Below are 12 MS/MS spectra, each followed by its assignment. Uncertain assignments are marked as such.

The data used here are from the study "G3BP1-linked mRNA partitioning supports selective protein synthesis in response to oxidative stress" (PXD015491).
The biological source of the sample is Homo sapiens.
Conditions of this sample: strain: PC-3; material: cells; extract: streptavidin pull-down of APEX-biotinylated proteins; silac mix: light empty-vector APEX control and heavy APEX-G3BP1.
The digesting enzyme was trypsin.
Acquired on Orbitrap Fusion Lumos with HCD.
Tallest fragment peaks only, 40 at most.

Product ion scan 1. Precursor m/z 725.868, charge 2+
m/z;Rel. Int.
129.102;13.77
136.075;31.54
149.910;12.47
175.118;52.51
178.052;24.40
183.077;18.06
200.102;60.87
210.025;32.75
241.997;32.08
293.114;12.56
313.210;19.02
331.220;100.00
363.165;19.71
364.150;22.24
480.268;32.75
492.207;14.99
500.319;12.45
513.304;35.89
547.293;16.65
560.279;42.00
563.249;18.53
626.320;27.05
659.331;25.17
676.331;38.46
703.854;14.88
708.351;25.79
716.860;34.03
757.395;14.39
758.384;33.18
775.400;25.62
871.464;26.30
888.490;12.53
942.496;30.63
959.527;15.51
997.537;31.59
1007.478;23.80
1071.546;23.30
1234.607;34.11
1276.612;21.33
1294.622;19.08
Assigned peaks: y1 175.118; y2 331.220; y4 547.293; y7 888.490; y8 959.527; y8(2+) 480.268; y10(2+) 626.320; b2 200.102; b3 363.165; b4 492.207; b5 563.249; b6 676.331; b7 775.400; b11 1276.612; y2-H2O 313.210; y7-NH3 871.464; y8-NH3 942.496; y9-NH3 1071.546; y10-NH3 1234.607; b2-NH3 183.077; b7-H2O 757.395; b7-NH3 758.384; p-H2O(2+) 716.860; internal YE 293.114; internal YEA 364.150; imm Y 136.075
Candidate: AQYEALVETN[Deamidated]RR
Certainty: 99%
Other possibilities: none found
Share of listed intensity explained: 69%
Order not fixed by the main ion series: A1-Q2, T9-N10

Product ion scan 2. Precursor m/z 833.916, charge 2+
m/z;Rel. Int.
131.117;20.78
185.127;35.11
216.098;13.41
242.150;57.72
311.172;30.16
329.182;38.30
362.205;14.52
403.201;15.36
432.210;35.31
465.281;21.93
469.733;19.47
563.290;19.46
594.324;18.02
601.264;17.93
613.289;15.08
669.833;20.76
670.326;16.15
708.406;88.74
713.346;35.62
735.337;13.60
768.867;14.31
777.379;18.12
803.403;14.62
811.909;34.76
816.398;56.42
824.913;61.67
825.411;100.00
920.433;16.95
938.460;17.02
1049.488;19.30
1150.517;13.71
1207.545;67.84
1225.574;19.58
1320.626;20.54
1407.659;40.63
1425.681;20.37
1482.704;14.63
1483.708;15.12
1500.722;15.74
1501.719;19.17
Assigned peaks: y1 185.127; y3 465.281; y4 594.324; y7 938.460; y7(2+) 469.733; y10 1225.574; y10(2+) 613.289; y11(2+) 669.833; y12 1425.681; y12(2+) 713.346; y13(2+) 777.379; b2 242.150; b3 329.182; b13 1482.704; y7-H2O 920.433; y8-H2O 1049.488; y9-H2O 1150.517; y10-H2O 1207.545; y11-H2O 1320.626; y12-H2O 1407.659; y13-NH3(2+) 768.867; b3-H2O 311.172; p-H2O(2+) 824.913; p-NH3(2+) 825.411; internal QS 216.098; b13 13C 1483.708
Candidate: LQSIGTENTEENR[Label:13C(6)15N(4)]R[Label:13C(6)15N(4)]
Certainty: 99%
Other possibilities: none found
Share of listed intensity explained: 67%
Order not fixed by the main ion series: G5-E7, N8-E10, N12-R13

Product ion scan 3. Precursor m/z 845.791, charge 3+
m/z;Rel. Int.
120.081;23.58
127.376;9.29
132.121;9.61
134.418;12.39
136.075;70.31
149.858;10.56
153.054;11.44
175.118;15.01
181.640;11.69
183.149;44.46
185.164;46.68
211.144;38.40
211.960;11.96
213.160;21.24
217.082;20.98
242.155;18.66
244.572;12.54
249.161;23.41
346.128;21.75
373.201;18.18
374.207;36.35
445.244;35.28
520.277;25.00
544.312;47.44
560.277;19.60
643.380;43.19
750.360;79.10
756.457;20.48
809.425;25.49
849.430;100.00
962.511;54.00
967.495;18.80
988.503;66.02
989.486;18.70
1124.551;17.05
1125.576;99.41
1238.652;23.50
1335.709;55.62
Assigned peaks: y2 242.155; y3 373.201; y4 520.277; y6 750.360; y7 849.430; y8 962.511; y9 1125.576; y10 1238.652; y11 1335.709; b2 213.160; b7 756.457; a2 185.164; internal PL-CO 183.149; internal PL 211.144; internal SE 217.082; internal PLY 374.207; internal PLYA 445.244; internal PLYAV 544.312; internal PLYAVV 643.380; imm F 120.081; imm Y 136.075
Candidate: LVPLYAVVSEEPIYIVTEFMSK[Label:13C(6)15N(2)]
Certainty: 99%
Other possibilities: none found
Share of listed intensity explained: 75%
Order not fixed by the main ion series: L1-V2, P3-V7, V8-E11, T17-E18, S21-K22

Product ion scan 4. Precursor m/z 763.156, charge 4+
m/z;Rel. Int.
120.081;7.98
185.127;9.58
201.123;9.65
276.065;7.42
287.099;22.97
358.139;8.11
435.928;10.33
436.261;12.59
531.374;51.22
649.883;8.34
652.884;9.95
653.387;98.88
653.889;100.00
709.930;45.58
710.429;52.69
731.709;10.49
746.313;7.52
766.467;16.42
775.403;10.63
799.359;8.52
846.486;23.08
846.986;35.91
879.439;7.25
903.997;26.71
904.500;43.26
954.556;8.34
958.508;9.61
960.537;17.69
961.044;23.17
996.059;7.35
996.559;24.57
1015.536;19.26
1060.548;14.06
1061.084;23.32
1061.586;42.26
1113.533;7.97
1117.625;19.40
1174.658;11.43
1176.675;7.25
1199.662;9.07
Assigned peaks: y1 185.127; y4 531.374; y11(2+) 653.387; y11(3+) 435.928; y12(2+) 709.930; y13(2+) 766.467; y14(2+) 846.486; y15(2+) 903.997; y16(2+) 960.537; y17(2+) 996.059; b3 287.099; b4 358.139; b9-H2O 799.359; y11(3+) 13C 436.261; y11(2+) 13C 653.889; y12(2+) 13C 710.429; y14(2+) 13C 846.986; y15(2+) 13C 904.500; y16(2+) 13C 961.044
Candidate: DGNASGTTLLEALDC[Carbamidomethyl]ILPPTR[Label:13C(6)15N(4)]PTDK[Label:13C(6)15N(2)]PLR[Label:13C(6)15N(4)]
Certainty: 90%
Other possibilities: none found
Share of listed intensity explained: 69%
Order not fixed by the main ion series: D1-N3, S5-E11, P18-D24, K25-L27

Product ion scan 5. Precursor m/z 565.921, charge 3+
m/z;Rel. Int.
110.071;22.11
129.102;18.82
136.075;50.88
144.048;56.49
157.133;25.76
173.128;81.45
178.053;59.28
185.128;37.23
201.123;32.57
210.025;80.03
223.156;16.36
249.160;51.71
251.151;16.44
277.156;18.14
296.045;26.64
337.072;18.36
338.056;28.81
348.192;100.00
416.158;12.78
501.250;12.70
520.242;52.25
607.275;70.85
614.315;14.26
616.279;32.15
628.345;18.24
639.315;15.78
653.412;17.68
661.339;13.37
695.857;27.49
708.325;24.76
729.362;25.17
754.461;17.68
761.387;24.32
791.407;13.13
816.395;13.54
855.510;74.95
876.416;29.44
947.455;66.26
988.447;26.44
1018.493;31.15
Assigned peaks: y1 185.128; y2 348.192; y4 520.242; y5 607.275; y6 708.325; b2 201.123; b4 501.250; b5 616.279; b6 729.362; b7 816.395; b9 988.447; a2 173.128; internal LY-CO 249.160; internal LY 277.156; internal YHD 416.158; imm H 110.071; imm Y 136.075
Candidate: SLYHDISGDTSGDYR[Label:13C(6)15N(4)]
Certainty: 99%
Other possibilities: none found
Share of listed intensity explained: 48%
Order not fixed by the main ion series: S1-L2, Y3-H4, G8-D9, G12-D13

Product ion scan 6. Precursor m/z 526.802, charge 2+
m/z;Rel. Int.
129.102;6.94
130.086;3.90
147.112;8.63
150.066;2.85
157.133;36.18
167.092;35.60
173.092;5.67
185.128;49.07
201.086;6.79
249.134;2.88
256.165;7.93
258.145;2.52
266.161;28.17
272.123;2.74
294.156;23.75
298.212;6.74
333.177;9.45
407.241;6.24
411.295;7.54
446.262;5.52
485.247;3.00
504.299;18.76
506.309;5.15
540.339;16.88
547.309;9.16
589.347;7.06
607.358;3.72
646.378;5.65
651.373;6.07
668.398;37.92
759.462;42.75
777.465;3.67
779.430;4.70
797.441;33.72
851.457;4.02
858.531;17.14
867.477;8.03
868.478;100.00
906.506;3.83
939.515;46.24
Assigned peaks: y2 298.212; y3 411.295; y4 540.339; y5 668.398; y6 797.441; y8 939.515; b2 185.128; b3 256.165; b8 868.478; y5-NH3 651.373; y6-H2O 779.430; b8-NH3 851.457; a2 157.133; internal AE-CO 173.092; internal AE 201.086; internal AAE 272.123
Candidate: LAAEQELIR[Label:13C(6)15N(4)]
Certainty: 99%
Other possibilities: none found
Share of listed intensity explained: 58%
Order not fixed by the main ion series: none

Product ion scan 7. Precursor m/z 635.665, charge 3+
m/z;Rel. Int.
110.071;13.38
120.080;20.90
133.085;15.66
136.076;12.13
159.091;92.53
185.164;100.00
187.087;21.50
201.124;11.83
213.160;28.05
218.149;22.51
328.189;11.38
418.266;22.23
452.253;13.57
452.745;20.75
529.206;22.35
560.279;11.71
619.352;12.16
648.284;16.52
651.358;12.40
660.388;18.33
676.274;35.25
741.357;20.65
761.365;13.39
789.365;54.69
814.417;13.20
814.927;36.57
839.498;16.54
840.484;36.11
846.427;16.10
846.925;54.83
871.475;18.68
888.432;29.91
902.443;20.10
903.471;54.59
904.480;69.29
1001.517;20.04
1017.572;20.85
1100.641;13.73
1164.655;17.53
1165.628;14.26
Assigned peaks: y2 218.149; y4 418.266; y6 660.388; y8 904.480; y8(2+) 452.745; y9 1017.572; y10 1164.655; y11(2+) 651.358; y14(2+) 846.925; y15(2+) 903.471; b2 213.160; b3 328.189; b6 741.357; b7 888.432; b8 1001.517; y2-NH3 201.124; y8-CH4SO 840.484; y10-CH4SO 1100.641; y11-CH4SO(2+) 619.352; y14-CH4SO(2+) 814.927; a2 185.164; internal DFEH 529.206; imm H 110.071; imm F 120.080
Candidate: VLDFEHFLPM[Oxidation]LQ[Deamidated]TVAK
Certainty: 95%
Other possibilities: none found
Share of listed intensity explained: 64%
Order not fixed by the main ion series: F4-E5, P9-M10, L11-Q12, T13-V14, A15-K16

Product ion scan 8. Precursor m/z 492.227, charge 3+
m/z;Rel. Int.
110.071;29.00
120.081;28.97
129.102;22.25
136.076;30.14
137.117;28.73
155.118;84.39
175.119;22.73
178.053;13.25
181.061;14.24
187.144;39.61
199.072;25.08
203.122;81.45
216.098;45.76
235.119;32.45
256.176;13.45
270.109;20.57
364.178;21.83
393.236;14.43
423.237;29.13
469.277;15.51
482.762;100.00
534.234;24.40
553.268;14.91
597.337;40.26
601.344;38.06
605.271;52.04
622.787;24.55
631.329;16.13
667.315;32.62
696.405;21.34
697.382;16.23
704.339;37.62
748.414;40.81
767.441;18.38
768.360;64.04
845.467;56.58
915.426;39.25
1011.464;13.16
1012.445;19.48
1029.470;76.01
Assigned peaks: y2 256.176; y3 393.236; y4 553.268; y5 667.315; y6 768.360; y7 915.426; y8 1029.470; y10(2+) 622.787; y1-H2O 137.117; y8-H2O 1011.464; y8-NH3 1012.445; a2 203.122; imm H 110.071; imm F 120.081
Candidate: VMSQNFTNC[Carbamidomethyl]HTK[Label:13C(6)15N(2)]
Certainty: 99%
Other possibilities: none found
Share of listed intensity explained: 35%
Order not fixed by the main ion series: V1-M2, S3-Q4, T11-K12

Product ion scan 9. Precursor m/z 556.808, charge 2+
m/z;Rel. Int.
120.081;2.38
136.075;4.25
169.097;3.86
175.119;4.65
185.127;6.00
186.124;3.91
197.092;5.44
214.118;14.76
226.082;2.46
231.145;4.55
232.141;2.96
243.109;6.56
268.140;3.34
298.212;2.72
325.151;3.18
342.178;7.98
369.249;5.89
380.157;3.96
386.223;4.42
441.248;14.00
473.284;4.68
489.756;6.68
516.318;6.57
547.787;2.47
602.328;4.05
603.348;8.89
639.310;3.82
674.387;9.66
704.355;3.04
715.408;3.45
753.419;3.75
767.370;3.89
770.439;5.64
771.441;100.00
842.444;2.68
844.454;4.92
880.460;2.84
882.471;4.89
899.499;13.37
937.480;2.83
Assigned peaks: y1 185.127; y2 298.212; y3 369.249; y4 516.318; y5 603.348; y6 674.387; y7 771.441; y7(2+) 386.223; y8 899.499; b2 214.118; b3 342.178; y8-NH3 882.471; y8-H2O(2+) 441.248; b2-NH3 197.092; b3-NH3 325.151; a2 186.124; internal PA 169.097; internal NQ 243.109; imm F 120.081
Candidate: VNQPASFAIR[Label:13C(6)15N(4)]
Certainty: 99%
Other possibilities: none found
Share of listed intensity explained: 74%
Order not fixed by the main ion series: V1-N2

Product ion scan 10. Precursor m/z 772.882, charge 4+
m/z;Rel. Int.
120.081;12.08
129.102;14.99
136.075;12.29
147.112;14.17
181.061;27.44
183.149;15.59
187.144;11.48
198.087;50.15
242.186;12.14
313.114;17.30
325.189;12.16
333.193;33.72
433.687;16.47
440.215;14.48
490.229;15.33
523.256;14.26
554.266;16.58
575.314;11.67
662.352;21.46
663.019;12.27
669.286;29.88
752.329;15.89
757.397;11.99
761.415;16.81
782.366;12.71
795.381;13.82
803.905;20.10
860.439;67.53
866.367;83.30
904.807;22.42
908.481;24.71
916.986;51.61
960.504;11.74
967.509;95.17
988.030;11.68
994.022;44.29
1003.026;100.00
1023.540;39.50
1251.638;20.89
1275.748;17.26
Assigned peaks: y1 147.112; y2 333.193; y4 575.314; y5 662.352; y6 761.415; y7 908.481; y16(2+) 988.030; y17(2+) 1023.540; y21(2+) 1251.638; y23(3+) 904.807; y1-H2O 129.102; b2-CH4SO 198.087; b3-CH4SO 313.114; b5-CH4SO 523.256; b8-CH4SO 866.367; internal PLN 325.189; internal DPLN 440.215; imm F 120.081
Candidate: NM[Oxidation]DPLNDNIATLLH[Carbamidomethyl]QSSDKFVSELWK
Certainty: 20%
Other possibilities: NM[Oxidation]DPLNDNIATLLHQSSDK[Carbamidomethyl]FVSELWK, probability 10%; NM[Oxidation]DPLNDNIATLLHQSSD[Carbamidomethyl]KFVSELWK, probability 5%
The doubt is over which residue is modified.

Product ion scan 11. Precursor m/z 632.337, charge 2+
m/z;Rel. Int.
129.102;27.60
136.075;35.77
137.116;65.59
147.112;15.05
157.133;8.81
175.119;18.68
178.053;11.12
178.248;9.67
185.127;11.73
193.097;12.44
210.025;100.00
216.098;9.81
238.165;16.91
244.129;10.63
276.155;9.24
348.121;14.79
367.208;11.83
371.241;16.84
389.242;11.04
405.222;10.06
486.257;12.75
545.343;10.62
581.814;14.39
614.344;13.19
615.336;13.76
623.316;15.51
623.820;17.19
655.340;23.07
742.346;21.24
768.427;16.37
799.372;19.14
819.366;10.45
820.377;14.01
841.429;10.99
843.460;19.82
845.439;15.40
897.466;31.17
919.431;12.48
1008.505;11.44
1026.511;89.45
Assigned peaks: y1 185.127; y5 655.340; y6 768.427; y7 897.466; y8 1026.511; y9(2+) 581.814; b2 238.165; b3 367.208; y8-H2O 1008.505; p-NH3(2+) 623.820
Candidate: TK[Label:13C(6)15N(2)]EEINELNR[Label:13C(6)15N(4)]
Certainty: 99%
Other possibilities: none found
Share of listed intensity explained: 30%
Order not fixed by the main ion series: N6-N9

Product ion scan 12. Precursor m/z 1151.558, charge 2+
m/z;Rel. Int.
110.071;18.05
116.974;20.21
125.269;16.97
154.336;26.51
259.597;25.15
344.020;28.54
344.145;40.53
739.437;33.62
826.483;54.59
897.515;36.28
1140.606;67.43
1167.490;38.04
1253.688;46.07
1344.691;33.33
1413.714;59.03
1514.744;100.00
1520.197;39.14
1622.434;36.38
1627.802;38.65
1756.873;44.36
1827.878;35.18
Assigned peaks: none
Candidate: unknown